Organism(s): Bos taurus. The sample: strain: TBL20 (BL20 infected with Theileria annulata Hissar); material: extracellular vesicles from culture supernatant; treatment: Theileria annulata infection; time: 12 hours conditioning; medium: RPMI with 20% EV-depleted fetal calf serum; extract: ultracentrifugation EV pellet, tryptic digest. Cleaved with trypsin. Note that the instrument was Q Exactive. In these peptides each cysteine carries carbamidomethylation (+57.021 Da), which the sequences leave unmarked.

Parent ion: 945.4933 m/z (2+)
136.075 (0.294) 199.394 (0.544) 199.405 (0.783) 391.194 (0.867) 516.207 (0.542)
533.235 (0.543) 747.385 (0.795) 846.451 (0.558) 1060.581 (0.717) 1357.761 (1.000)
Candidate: PTGYNPSITIVGTLEAEK (prob. 0.60)
Neutral mass: 1888.972 Da
Ion assignments: y13 (1357.76), y7 (747.39), y10 (1060.58), y8 (846.45), b5 (533.24), b5-NH3 (516.21), imm. Y (136.08)